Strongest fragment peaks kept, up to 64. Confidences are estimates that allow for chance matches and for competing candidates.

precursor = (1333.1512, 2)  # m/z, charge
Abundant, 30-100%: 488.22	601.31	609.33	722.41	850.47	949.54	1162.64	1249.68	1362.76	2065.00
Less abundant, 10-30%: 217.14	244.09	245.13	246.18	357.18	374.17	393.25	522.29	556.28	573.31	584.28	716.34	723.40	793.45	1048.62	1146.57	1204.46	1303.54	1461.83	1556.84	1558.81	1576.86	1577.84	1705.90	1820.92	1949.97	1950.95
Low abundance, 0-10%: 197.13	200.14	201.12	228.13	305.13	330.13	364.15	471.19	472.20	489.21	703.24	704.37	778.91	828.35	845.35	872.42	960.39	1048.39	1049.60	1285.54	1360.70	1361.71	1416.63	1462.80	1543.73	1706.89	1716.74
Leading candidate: MLENIDEDEDVLSNVVGALSEFVK (0.99)
Modified residues: none; Monoisotopic mass: 2664.2840 Da; Protein: Armadillo repeat-containing protein gudu (PSYICH_LOCUS2735, A0A9P0G826); Neutral mass: 2664.288 Da; Residues whose order the peaks leave open: M1-L2, V23-K24
Peak assignments: y2 at 246.18, y3 at 393.25, y4 at 522.29, y5 at 609.33, y6 at 722.41, y7 at 793.45, y8 at 850.47, y9 at 949.54, y10 at 1048.62, y11 at 1162.64, y12 at 1249.68, y13 at 1362.76, y14 at 1461.83, y15 at 1576.86, y16 at 1705.90, y17 at 1820.92, y18 at 1949.97, y19 at 2065.00, y21^2+ at 1146.57, b2 at 245.13, b3 at 374.17, b4 at 488.22, b5 at 601.31, b6 at 716.34, b8 at 960.39, b10 at 1204.46, b11 at 1303.54, b12 at 1416.63, b15 at 1716.74, b4-NH3 at 471.19, b5-NH3 at 584.28, b7-NH3 at 828.35, b11-H2O at 1285.54, a2 at 217.14, a5 at 573.31, int NI-CO at 200.14, int LS at 201.12, int NI at 228.13, int EN at 244.09, int LEN at 357.18, int SEF at 364.15, int ENID at 472.20

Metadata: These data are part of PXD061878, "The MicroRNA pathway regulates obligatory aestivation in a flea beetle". The origin of the sample is Psylliodes chrysocephalus. Experimental condition: material: whole body, adult females (pool of 4). Proteolysis: trypsin. How were the spectra acquired? On Q Exactive, using HCD.